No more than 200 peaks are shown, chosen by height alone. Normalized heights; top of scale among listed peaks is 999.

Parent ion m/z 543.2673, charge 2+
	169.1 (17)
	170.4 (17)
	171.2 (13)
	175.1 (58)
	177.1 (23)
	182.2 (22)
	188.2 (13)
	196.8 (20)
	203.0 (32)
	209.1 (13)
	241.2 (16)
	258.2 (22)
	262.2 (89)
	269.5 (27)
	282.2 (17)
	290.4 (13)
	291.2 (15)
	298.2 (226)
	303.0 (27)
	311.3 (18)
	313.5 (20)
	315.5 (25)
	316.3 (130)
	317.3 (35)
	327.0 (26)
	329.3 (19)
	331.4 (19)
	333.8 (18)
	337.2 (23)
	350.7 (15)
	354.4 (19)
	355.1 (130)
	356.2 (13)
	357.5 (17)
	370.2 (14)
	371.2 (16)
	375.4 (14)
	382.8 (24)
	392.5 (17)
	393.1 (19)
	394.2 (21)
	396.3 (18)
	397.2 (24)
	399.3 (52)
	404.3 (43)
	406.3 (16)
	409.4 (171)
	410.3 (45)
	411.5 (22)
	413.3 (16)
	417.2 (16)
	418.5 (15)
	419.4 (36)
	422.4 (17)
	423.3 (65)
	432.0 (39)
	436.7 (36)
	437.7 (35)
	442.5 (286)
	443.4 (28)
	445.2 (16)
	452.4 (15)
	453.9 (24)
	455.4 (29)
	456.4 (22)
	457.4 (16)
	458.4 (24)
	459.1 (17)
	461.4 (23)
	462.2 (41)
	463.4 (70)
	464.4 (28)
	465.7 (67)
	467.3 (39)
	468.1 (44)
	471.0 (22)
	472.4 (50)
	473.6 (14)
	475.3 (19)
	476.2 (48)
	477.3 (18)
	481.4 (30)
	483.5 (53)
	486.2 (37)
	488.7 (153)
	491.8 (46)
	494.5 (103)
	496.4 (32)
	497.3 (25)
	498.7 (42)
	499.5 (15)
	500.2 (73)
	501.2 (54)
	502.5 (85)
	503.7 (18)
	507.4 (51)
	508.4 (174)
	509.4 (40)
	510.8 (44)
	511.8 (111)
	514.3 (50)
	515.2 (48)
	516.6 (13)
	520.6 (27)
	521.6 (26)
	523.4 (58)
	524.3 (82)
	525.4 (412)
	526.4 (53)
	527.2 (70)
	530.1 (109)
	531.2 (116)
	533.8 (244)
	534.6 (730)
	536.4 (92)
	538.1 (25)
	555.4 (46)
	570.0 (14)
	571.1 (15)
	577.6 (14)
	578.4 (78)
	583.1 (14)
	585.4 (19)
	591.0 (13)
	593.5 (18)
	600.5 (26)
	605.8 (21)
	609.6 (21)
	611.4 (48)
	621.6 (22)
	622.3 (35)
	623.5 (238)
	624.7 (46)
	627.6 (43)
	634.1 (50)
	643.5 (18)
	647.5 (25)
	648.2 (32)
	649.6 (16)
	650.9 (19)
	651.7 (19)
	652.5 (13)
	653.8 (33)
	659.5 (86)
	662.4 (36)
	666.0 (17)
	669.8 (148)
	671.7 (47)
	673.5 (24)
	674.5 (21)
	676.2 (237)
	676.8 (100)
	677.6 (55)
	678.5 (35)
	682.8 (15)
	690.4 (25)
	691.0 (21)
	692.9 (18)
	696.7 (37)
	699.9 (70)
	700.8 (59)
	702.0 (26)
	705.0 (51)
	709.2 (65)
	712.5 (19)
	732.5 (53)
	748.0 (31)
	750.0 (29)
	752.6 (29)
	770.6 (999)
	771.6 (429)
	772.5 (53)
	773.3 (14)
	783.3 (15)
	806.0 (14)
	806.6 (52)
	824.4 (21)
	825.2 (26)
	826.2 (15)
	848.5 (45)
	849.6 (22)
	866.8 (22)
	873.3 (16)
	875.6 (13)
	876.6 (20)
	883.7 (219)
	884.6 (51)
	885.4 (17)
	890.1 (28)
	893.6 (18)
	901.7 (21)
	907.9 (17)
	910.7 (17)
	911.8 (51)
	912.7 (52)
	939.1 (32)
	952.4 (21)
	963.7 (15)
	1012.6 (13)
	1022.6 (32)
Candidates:
1) DSIFDVFSR | 99%
Theoretical neutral mass: 1084.5189 Da
Matched intensity: 38%
Cleavages seen: 6 of 8
Neutral mass: 1084.520 Da
Marked peaks:
y2	262.2
y3	409.4
y4	508.4
y5	623.5
y6	770.6
y7	883.7
y7^2	442.5
b3	316.3
b4	463.4
b5	578.4
b6	677.6
b7	824.4
y6-H2O	752.6
b3-H2O	298.2
b6-H2O	659.5
precursor-H2O^2	534.6
y3+i	410.3
b4+i	464.4
y4+i	509.4
y6+i	771.6
y7+i	884.6

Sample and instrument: The sample was taken from Selaginella moellendorffii. Sample details: run type: fraction series; material: green tissue; extract: native protein extract, size exclusion chromatography; fraction: SEC fraction 12. The protein sample was treated with trypsin for digestion. Acquisition was done on Orbitrap Fusion Lumos. Fragments were measured at unit resolution, so match them within 0.5 m/z.